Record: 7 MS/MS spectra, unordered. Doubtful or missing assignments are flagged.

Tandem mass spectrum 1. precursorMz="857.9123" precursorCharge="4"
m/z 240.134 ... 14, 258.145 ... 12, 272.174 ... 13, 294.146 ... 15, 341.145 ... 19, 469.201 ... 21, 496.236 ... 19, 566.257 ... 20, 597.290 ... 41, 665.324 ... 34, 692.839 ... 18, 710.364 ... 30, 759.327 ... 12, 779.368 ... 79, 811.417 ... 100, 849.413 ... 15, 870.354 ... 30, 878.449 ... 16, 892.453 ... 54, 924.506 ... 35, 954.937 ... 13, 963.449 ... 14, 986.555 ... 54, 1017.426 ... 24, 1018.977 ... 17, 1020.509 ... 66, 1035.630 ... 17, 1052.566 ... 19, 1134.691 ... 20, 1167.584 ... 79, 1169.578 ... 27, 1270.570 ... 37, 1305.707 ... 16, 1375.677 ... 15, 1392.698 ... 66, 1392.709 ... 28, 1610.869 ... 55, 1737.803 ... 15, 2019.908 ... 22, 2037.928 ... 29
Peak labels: {"y7+": 811.417, "b9+": 1167.584, "b6+": 779.368, "b8+": 1020.509, "y12+": 1392.698, "b7+": 892.453, "y5+": 597.290, "y8+": 924.506, "b5+": 665.324, "y6+": 710.364, "b17-NH3+": 2019.908, "QPQD internal": 469.201, "b4+": 566.257, "PQD internal": 341.145, "y9+": 1052.566, "y4+": 496.236, "b17++": 1018.977, "y12-NH3+": 1375.677, "b14+": 1737.803, "b16++": 954.937, "y2-H2O+": 258.145}
Proposed sequence: [+57.0215]-LEHEVNIQFPDKDDGNQPQDQITITGYEK - 40% or LEH[+57.0215]EVNIQFPDKDDGNQPQDQITITGYEK - 25% or LEHE[+57.0215]VNIQFPDKDDGNQPQDQITITGYEK - 5% or LE[+57.0215]HEVNIQFPDKDDGNQPQDQITITGYEK - 5%
The doubt is over which residue is modified.
Observed mass: 3427.620 Da

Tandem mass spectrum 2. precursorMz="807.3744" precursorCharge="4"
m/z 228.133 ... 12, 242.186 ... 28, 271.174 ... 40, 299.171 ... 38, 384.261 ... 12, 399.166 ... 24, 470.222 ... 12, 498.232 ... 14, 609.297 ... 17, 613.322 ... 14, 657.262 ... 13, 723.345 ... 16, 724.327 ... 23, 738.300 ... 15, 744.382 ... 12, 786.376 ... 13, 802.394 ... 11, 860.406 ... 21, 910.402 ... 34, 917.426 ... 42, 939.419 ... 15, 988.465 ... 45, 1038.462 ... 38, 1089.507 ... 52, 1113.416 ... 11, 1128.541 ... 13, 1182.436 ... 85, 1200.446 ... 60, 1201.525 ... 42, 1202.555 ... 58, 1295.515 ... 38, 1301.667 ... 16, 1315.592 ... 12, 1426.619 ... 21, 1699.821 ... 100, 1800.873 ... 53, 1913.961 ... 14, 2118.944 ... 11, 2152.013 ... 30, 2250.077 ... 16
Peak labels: {"y15+": 1699.821, "b11-H2O+": 1182.436, "b11+": 1200.446, "y16+": 1800.873, "y10+": 1089.507, "y9+": 988.465, "y8+": 917.426, "b12-H2O+": 1295.515, "PDW internal": 399.166, "y7+": 860.406, "b13+": 1426.619, "y6+": 723.345, "y12+": 1301.667, "b6+": 738.300, "PDWV internal": 498.232, "y17+": 1913.961, "b12++": 657.262, "y13++": 744.382, "b10+": 1113.416}
Proposed sequence: [+57.0215]-DGSFHHTC[+57.0215]GGSLITPDWVLTAGHC[+57.0215]ISTSR - 20% or DGSFHH[+57.0215]TC[+57.0215]GGSLITPDWVLTAGHC[+57.0215]ISTSR - 10% or DGSFH[+57.0215]HTC[+57.0215]GGSLITPDWVLTAGHC[+57.0215]ISTSR - 10%
The doubt is over which residue is modified.
Observed mass: 3225.468 Da

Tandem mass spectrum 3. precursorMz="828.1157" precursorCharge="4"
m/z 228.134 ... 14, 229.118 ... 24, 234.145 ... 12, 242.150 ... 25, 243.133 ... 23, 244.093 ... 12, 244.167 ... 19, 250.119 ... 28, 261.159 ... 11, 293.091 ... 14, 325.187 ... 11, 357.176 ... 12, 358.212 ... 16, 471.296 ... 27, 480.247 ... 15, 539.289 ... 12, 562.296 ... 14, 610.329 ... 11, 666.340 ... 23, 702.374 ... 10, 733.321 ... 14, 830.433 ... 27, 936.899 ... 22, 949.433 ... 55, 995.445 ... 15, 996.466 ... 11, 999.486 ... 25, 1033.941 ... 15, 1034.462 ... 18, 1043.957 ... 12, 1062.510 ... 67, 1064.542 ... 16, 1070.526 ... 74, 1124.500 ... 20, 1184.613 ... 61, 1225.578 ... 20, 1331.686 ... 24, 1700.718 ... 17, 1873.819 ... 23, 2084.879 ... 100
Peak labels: {"y19+": 2084.879, "b9+": 1062.510, "b8+": 949.433, "y17++": 936.899, "y9+": 1124.500, "b10+": 1225.578, "y15+": 1700.718, "y19-H2O++": 1033.941, "y8+": 995.445, "y4+": 480.247}
Proposed sequence: KSDLFQDDLYPDTAGPEAALEAEEWFEGK and a calcium ion in place of two protons (+37.947 Da), position not fixed by the fragments - 40%
Observed mass: 3308.434 Da

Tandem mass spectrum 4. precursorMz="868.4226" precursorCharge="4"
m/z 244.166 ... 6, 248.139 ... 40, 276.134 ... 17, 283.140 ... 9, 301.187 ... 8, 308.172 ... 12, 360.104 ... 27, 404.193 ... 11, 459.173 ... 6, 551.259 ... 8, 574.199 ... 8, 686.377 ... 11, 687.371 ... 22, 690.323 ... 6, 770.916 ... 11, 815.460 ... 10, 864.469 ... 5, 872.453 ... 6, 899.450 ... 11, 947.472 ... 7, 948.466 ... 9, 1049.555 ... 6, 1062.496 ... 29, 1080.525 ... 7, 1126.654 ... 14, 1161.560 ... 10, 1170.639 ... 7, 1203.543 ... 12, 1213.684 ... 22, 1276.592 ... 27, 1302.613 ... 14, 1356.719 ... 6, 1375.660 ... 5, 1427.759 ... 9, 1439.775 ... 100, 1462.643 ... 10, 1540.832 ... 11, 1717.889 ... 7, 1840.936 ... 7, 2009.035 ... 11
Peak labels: {"y14+": 1439.775, "a2+": 248.139, "y7+": 687.371, "y12+": 1213.684, "b2+": 276.134, "y11+": 1126.654, "b11+": 1302.613, "b10+": 1203.543, "y15++": 770.916, "y19+": 2009.035, "y15+": 1540.832, "b3+": 404.193, "b12+": 1462.643, "y8+": 815.460, "PAN internal": 283.140, "b4+": 551.259, "y17+": 1840.936}
Proposed sequence: [+57.0215]-AFQFVETHGEVC[+57.0215]PANWTPESPTIKPSPTASK - 30%
Observed mass: 3469.661 Da

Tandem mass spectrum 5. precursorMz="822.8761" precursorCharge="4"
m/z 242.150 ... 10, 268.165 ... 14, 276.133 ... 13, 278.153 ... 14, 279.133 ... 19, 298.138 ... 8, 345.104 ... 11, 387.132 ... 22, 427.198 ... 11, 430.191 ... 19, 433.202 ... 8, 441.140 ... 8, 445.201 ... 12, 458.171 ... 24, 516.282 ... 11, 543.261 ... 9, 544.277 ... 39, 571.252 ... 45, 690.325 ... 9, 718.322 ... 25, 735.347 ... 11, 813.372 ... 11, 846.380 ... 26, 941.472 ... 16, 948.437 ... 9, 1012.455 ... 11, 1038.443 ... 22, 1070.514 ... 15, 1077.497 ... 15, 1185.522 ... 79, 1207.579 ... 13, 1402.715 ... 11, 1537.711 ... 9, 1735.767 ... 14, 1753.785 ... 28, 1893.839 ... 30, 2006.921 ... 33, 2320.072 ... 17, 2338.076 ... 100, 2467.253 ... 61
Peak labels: none
Proposed sequence: unidentified
Observed mass: 3287.475 Da

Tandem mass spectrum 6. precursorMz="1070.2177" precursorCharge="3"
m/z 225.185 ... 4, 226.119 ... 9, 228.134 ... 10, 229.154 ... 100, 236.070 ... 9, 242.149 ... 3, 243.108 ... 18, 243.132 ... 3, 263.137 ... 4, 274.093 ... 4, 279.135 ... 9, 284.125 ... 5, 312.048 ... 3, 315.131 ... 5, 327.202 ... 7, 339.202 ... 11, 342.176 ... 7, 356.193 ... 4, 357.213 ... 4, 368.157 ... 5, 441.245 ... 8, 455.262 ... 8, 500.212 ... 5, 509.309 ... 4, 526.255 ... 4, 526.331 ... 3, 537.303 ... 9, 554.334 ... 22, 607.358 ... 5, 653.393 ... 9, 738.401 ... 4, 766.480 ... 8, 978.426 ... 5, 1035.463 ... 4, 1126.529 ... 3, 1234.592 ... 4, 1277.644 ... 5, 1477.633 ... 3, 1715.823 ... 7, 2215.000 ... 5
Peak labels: {"y2+": 229.154, "b5+": 554.334, "NQ internal": 243.108, "y3-H2O+": 339.202, "LN internal": 228.134, "b6+": 653.393, "b5-NH3+": 537.303, "QP internal": 226.119, "b4+": 455.262, "NQVV internal": 441.245, "b7+": 766.480, "b3+": 327.202, "NQV internal": 342.176, "PGE internal": 284.125, "GEQ internal": 315.131, "y5-NH3+": 526.255, "LNQ internal": 356.193, "y3+": 357.213, "a5+": 526.331, "EL internal": 243.132}
Proposed sequence: VLNQVVLPGEELVLPDHEDVDGLGGAGEQPL - 60%
Observed mass: 3207.631 Da

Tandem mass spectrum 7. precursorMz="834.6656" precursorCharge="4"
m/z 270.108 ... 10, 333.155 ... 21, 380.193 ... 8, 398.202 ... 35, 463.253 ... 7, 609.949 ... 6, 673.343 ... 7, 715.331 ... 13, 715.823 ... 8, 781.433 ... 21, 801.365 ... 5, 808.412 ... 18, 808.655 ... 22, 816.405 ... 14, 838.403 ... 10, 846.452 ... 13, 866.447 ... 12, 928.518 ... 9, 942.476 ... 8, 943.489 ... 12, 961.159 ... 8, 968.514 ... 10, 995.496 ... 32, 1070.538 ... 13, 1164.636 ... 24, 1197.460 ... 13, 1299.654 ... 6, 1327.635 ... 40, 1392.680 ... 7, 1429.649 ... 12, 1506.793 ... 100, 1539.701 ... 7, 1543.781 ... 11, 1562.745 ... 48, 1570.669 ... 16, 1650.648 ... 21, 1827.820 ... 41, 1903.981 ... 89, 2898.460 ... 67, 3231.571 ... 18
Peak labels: {"b12+": 1327.635, "b3+": 333.155, "b10+": 1070.538, "b9+": 942.476, "b14+": 1539.701, "b6+": 673.343}
Proposed sequence: GFQPSRPTAQQEPDGKPASSPVIM[+57.0215]ASQTTHK - 25% or GFQPSRPTAQQEPDGK[+57.0215]PASSPVIMASQTTHK - 5% or GFQPSRPTAQQEPDGKPASSPVIMASQTTH[+57.0215]K - 5%
The doubt is over which residue is modified.
Observed mass: 3334.633 Da

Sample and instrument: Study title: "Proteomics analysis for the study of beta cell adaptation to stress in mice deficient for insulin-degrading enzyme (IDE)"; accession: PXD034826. The material is from Mus musculus. The study asks how deficiency of insulin-degrading enzyme (IDE) affects protein homeostasis and the unfolded protein response in pancreatic beta cells. Islets from three IDE knockout and three wild-type non-obese diabetic (NOD) mice were compared by label-free proteomics, each sample injected three times. Protease for the digest: trypsin. The instrument in this experiment was timsTOF. Where isotope peaks gave a fragment's charge, it was converted to its singly charged m/z.